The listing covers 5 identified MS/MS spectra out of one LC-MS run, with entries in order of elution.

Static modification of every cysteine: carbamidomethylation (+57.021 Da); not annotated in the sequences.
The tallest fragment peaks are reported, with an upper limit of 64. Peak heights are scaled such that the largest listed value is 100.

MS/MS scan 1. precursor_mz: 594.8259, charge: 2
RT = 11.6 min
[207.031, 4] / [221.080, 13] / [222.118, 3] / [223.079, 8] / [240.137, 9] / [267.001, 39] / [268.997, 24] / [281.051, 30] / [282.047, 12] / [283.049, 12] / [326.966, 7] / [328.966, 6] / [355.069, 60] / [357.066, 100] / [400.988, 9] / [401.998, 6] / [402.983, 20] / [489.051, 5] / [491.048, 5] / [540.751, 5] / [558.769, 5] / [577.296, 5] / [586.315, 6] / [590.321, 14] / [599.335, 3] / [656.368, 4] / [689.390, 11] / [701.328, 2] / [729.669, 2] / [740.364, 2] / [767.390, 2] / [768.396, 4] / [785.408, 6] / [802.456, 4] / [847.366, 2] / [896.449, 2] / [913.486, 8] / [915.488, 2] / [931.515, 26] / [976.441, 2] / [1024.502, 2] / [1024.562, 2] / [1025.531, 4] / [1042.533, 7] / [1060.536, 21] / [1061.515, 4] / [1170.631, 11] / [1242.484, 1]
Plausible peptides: {"KEEIVGEKEK": "99%"}
Modifications: none
Calculated monoisotopic mass: 1187.6398 Da
Neutral mass: 1187.637 Da
Fragment assignments:
[207.031, 4] unknown / [221.080, 13] unknown / [222.118, 3] unknown / [223.079, 8] unknown / [240.137, 9] b2-H2O / [267.001, 39] unknown / [268.997, 24] unknown / [281.051, 30] unknown / [282.047, 12] unknown / [283.049, 12] unknown / [326.966, 7] unknown / [328.966, 6] unknown / [355.069, 60] unknown / [357.066, 100] unknown / [400.988, 9] unknown / [401.998, 6] unknown / [402.983, 20] unknown / [489.051, 5] unknown / [491.048, 5] unknown / [540.751, 5] unknown / [558.769, 5] unknown / [577.296, 5] unknown / [586.315, 6] p-NH3(2+) / [590.321, 14] y5 / [599.335, 3] b5 / [656.368, 4] b6 / [689.390, 11] y6 / [701.328, 2] unknown / [729.669, 2] unknown / [740.364, 2] unknown / [767.390, 2] b7-H2O / [768.396, 4] unknown / [785.408, 6] b7 / [802.456, 4] y7 / [847.366, 2] unknown / [896.449, 2] unknown / [913.486, 8] b8 / [915.488, 2] unknown / [931.515, 26] y8 / [976.441, 2] unknown / [1024.502, 2] unknown / [1024.562, 2] unknown / [1025.531, 4] b9-NH3 / [1042.533, 7] b9 / [1060.536, 21] y9 / [1061.515, 4] unknown / [1170.631, 11] unknown / [1242.484, 1] unknown

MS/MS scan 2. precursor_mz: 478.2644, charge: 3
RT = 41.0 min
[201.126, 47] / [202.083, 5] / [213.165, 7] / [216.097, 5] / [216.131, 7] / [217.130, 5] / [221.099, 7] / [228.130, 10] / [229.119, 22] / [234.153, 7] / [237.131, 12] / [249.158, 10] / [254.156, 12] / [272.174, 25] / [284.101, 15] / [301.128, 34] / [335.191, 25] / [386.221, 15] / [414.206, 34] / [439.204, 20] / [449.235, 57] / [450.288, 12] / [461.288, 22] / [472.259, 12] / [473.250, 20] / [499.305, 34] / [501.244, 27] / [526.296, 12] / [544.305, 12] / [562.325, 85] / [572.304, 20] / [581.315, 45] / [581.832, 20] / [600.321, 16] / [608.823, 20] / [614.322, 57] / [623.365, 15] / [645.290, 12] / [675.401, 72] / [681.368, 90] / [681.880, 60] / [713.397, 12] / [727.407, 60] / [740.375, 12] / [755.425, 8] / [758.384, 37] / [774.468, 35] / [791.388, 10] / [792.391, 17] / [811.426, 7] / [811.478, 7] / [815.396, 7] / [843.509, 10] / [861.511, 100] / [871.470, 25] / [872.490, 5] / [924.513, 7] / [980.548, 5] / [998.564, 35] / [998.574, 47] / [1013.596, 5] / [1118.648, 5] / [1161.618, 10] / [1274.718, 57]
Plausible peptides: {"ASIYHSVIINTSK": "99%"}
Modifications: none
Calculated monoisotopic mass: 1431.7722 Da
Neutral mass: 1431.771 Da
Fragment assignments:
[201.126, 47] unknown / [202.083, 5] unknown / [213.165, 7] unknown / [216.097, 5] internal NT / [216.131, 7] y2-H2O / [217.130, 5] unknown / [221.099, 7] unknown / [228.130, 10] unknown / [229.119, 22] unknown / [234.153, 7] unknown / [237.131, 12] unknown / [249.158, 10] unknown / [254.156, 12] unknown / [272.174, 25] unknown / [284.101, 15] unknown / [301.128, 34] internal YH / [335.191, 25] y3 / [386.221, 15] unknown / [414.206, 34] unknown / [439.204, 20] unknown / [449.235, 57] y4 / [450.288, 12] unknown / [461.288, 22] unknown / [472.259, 12] p-H2O(3+) / [473.250, 20] unknown / [499.305, 34] unknown / [501.244, 27] internal SIYH / [526.296, 12] unknown / [544.305, 12] y5-H2O / [562.325, 85] y5 / [572.304, 20] y10-H2O(2+) / [581.315, 45] y10(2+) / [581.832, 20] unknown / [600.321, 16] b11(2+) / [608.823, 20] unknown / [614.322, 57] unknown / [623.365, 15] unknown / [645.290, 12] unknown / [675.401, 72] y6 / [681.368, 90] y12(2+) / [681.880, 60] unknown / [713.397, 12] unknown / [727.407, 60] unknown / [740.375, 12] b7-H2O / [755.425, 8] unknown / [758.384, 37] b7 / [774.468, 35] y7 / [791.388, 10] unknown / [792.391, 17] unknown / [811.426, 7] unknown / [811.478, 7] unknown / [815.396, 7] unknown / [843.509, 10] y8-H2O / [861.511, 100] y8 / [871.470, 25] b8 / [872.490, 5] unknown / [924.513, 7] unknown / [980.548, 5] y9-H2O / [998.564, 35] y9 / [998.574, 47] unknown / [1013.596, 5] unknown / [1118.648, 5] unknown / [1161.618, 10] y10 / [1274.718, 57] y11

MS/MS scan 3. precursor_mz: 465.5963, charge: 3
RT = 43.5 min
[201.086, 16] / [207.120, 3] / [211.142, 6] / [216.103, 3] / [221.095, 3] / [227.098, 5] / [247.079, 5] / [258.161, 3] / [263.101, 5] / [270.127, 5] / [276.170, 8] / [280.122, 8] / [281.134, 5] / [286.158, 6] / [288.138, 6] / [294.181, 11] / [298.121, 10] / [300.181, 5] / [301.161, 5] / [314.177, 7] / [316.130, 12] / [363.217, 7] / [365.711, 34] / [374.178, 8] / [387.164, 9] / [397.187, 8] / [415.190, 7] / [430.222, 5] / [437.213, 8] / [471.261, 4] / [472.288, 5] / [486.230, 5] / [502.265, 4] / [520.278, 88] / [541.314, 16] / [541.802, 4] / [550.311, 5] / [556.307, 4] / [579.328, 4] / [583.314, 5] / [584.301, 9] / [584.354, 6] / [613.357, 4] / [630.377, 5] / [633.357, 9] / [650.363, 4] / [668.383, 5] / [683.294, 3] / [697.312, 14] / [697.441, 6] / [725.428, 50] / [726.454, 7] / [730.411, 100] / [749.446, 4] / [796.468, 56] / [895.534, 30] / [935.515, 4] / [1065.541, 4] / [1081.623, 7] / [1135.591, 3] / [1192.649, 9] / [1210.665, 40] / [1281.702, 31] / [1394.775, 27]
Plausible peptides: {"LAEWVAPRPVEK": "99%"}
Modifications: none
Calculated monoisotopic mass: 1393.7718 Da
Neutral mass: 1393.767 Da
Fragment assignments:
[201.086, 16] unknown / [207.120, 3] unknown / [211.142, 6] unknown / [216.103, 3] unknown / [221.095, 3] unknown / [227.098, 5] unknown / [247.079, 5] unknown / [258.161, 3] unknown / [263.101, 5] unknown / [270.127, 5] unknown / [276.170, 8] unknown / [280.122, 8] unknown / [281.134, 5] unknown / [286.158, 6] unknown / [288.138, 6] unknown / [294.181, 11] unknown / [298.121, 10] unknown / [300.181, 5] unknown / [301.161, 5] unknown / [314.177, 7] b3 / [316.130, 12] unknown / [363.217, 7] y6(2+) / [365.711, 34] unknown / [374.178, 8] unknown / [387.164, 9] unknown / [397.187, 8] unknown / [415.190, 7] unknown / [430.222, 5] unknown / [437.213, 8] unknown / [471.261, 4] unknown / [472.288, 5] unknown / [486.230, 5] unknown / [502.265, 4] b9-NH3(2+) / [520.278, 88] unknown / [541.314, 16] y9(2+) / [541.802, 4] unknown / [550.311, 5] unknown / [556.307, 4] unknown / [579.328, 4] internal PRPVE / [583.314, 5] unknown / [584.301, 9] unknown / [584.354, 6] unknown / [613.357, 4] unknown / [630.377, 5] unknown / [633.357, 9] unknown / [650.363, 4] unknown / [668.383, 5] unknown / [683.294, 3] unknown / [697.312, 14] unknown / [697.441, 6] unknown / [725.428, 50] y6 / [726.454, 7] unknown / [730.411, 100] unknown / [749.446, 4] unknown / [796.468, 56] y7 / [895.534, 30] y8 / [935.515, 4] unknown / [1065.541, 4] unknown / [1081.623, 7] y9 / [1135.591, 3] unknown / [1192.649, 9] y10-H2O / [1210.665, 40] y10 / [1281.702, 31] y11 / [1394.775, 27] unknown

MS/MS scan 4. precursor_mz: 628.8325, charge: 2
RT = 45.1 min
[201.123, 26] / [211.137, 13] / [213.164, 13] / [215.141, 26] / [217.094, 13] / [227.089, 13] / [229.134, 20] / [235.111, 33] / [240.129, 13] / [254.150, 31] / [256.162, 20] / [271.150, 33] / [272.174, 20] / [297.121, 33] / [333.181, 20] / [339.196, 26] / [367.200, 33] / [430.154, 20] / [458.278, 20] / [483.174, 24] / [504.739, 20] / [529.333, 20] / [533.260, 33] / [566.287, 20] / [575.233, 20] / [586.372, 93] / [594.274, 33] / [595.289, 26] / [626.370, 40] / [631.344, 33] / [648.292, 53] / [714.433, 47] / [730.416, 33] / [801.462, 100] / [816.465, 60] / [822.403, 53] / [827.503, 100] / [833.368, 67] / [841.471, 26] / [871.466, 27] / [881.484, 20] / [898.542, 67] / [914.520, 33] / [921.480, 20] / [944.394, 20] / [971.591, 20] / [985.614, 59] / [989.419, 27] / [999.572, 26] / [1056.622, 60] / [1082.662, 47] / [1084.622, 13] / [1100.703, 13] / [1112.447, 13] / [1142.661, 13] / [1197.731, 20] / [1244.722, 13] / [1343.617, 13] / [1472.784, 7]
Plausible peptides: {"GDGEALQGQLLR": "90%"}
Modifications: none
Calculated monoisotopic mass: 1255.6521 Da
Neutral mass: 1255.650 Da
Fragment assignments:
[201.123, 26] unknown / [211.137, 13] unknown / [213.164, 13] unknown / [215.141, 26] unknown / [217.094, 13] unknown / [227.089, 13] unknown / [229.134, 20] unknown / [235.111, 33] unknown / [240.129, 13] unknown / [254.150, 31] unknown / [256.162, 20] unknown / [271.150, 33] unknown / [272.174, 20] unknown / [297.121, 33] unknown / [333.181, 20] unknown / [339.196, 26] unknown / [367.200, 33] unknown / [430.154, 20] b5 / [458.278, 20] unknown / [483.174, 24] unknown / [504.739, 20] unknown / [529.333, 20] unknown / [533.260, 33] unknown / [566.287, 20] unknown / [575.233, 20] unknown / [586.372, 93] y5 / [594.274, 33] unknown / [595.289, 26] unknown / [626.370, 40] unknown / [631.344, 33] unknown / [648.292, 53] unknown / [714.433, 47] y6 / [730.416, 33] unknown / [801.462, 100] unknown / [816.465, 60] unknown / [822.403, 53] unknown / [827.503, 100] y7 / [833.368, 67] unknown / [841.471, 26] unknown / [871.466, 27] unknown / [881.484, 20] unknown / [898.542, 67] y8 / [914.520, 33] unknown / [921.480, 20] unknown / [944.394, 20] unknown / [971.591, 20] unknown / [985.614, 59] unknown / [989.419, 27] unknown / [999.572, 26] unknown / [1056.622, 60] unknown / [1082.662, 47] unknown / [1084.622, 13] y10 / [1100.703, 13] unknown / [1112.447, 13] unknown / [1142.661, 13] unknown / [1197.731, 20] unknown / [1244.722, 13] unknown / [1343.617, 13] unknown / [1472.784, 7] unknown

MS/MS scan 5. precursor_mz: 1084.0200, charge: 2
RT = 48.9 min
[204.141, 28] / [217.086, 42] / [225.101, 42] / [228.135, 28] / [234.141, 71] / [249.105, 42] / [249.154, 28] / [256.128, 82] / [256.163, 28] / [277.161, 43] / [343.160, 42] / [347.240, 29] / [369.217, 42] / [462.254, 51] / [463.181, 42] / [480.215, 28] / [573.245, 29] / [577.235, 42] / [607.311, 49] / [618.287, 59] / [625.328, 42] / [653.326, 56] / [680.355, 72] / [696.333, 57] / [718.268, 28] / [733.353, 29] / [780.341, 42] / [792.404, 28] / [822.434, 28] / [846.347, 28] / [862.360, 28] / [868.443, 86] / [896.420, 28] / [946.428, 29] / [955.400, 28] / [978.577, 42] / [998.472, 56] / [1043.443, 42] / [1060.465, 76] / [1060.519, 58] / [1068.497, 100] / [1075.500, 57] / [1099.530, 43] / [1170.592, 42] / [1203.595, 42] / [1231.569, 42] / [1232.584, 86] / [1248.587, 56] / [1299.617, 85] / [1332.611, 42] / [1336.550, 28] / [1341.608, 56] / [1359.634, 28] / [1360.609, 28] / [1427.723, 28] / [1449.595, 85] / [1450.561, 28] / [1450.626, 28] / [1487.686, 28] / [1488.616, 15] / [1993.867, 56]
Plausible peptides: {"TATIEHSQEAYQQAFDISK": "99%"}
Modifications: none
Calculated monoisotopic mass: 2166.0229 Da
Neutral mass: 2166.025 Da
Fragment assignments:
[204.141, 28] unknown / [217.086, 42] unknown / [225.101, 42] unknown / [228.135, 28] unknown / [234.141, 71] y2 / [249.105, 42] unknown / [249.154, 28] unknown / [256.128, 82] b3-H2O / [256.163, 28] unknown / [277.161, 43] unknown / [343.160, 42] unknown / [347.240, 29] unknown / [369.217, 42] b4-H2O / [462.254, 51] y4 / [463.181, 42] unknown / [480.215, 28] unknown / [573.245, 29] unknown / [577.235, 42] unknown / [607.311, 49] unknown / [618.287, 59] unknown / [625.328, 42] a6 / [653.326, 56] b6 / [680.355, 72] y6 / [696.333, 57] unknown / [718.268, 28] unknown / [733.353, 29] unknown / [780.341, 42] unknown / [792.404, 28] unknown / [822.434, 28] unknown / [846.347, 28] unknown / [862.360, 28] unknown / [868.443, 86] unknown / [896.420, 28] unknown / [946.428, 29] unknown / [955.400, 28] unknown / [978.577, 42] unknown / [998.472, 56] unknown / [1043.443, 42] unknown / [1060.465, 76] unknown / [1060.519, 58] unknown / [1068.497, 100] b10 / [1075.500, 57] p-NH3(2+) / [1099.530, 43] y9 / [1170.592, 42] y10 / [1203.595, 42] unknown / [1231.569, 42] b11 / [1232.584, 86] unknown / [1248.587, 56] unknown / [1299.617, 85] y11 / [1332.611, 42] unknown / [1336.550, 28] unknown / [1341.608, 56] b12-H2O / [1359.634, 28] b12 / [1360.609, 28] unknown / [1427.723, 28] unknown / [1449.595, 85] unknown / [1450.561, 28] unknown / [1450.626, 28] unknown / [1487.686, 28] b13 / [1488.616, 15] unknown / [1993.867, 56] unknown

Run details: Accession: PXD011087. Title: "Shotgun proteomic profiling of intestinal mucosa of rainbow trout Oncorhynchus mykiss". Species of origin: Oncorhynchus mykiss. Sample conditions: material: posterior intestinal mucosa; treatment: Yersinia ruckeri biotype 2 (A7959-11) bath exposure; time: 3 days post exposure; extract: FASP tryptic digest. The digesting enzyme was trypsin. The instrument was TripleTOF 5600.